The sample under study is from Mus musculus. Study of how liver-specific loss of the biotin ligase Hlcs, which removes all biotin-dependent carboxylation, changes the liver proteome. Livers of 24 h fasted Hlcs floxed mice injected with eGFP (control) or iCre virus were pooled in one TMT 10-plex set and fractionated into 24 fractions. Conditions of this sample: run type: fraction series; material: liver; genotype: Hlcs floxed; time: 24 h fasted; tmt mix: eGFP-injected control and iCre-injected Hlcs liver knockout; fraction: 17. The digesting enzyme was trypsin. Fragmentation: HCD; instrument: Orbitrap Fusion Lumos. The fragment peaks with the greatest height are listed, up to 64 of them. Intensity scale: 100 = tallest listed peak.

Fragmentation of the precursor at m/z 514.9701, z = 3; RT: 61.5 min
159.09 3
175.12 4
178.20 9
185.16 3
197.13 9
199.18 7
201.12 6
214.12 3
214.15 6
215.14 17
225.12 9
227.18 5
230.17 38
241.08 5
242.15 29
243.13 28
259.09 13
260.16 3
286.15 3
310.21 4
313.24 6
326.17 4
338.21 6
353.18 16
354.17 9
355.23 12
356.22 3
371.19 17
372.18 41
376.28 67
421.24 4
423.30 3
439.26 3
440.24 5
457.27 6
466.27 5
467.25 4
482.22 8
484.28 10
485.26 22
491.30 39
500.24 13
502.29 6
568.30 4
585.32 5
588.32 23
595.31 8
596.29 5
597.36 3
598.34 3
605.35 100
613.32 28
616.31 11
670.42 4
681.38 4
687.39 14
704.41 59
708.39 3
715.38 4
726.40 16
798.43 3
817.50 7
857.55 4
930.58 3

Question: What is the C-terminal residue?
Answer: Lysine, written K.

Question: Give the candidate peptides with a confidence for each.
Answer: IEELQLIVNDK[TMT6plex]
Reliability: very high

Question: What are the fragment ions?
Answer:
- 605.35: y3
- 376.28: y1
- 704.41: y4
- 372.18: b3
- 491.30: y2
- 230.17: cleaved tag
- 242.15: int(LQ)
- 243.13: b2
- 613.32: b5
- 588.32: y3-NH3
- 485.26: b4
- 371.19: int(ELQ)
- 215.14: a2
- 726.40: b6
- 353.18: int(ELQ-H2O)
- 687.39: y4-NH3
- 500.24: int(EELQ)
- 259.09: int(EE)
- 355.23: int(LQL)
- 484.28: int(ELQL)
- 225.12: b2-H2O
- 354.17: b3-H2O
- 595.31: b5-H2O
- 817.50: y5
- 199.18: int(LI-CO)
- 457.27: a4
- 214.15: int(LQ-CO)
- 596.29: b5-NH3
- 227.18: int(LI)
- 585.32: a5
- 241.08: int(EE-H2O)
- 467.25: b4-H2O
- 708.39: b6-H2O
- 930.58: y6
- 214.12: int(VN)

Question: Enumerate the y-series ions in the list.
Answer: y1, y2, y3, y4, y5 and y6.

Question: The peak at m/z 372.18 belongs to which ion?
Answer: m/z 372.18 represents b3, namely the first 3 residues (IEE), charge 1+.

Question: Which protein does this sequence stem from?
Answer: 26S proteasome regulatory subunit 8 (Psmc5, P62196), residues 28 to 38.

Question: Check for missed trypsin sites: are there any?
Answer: None present.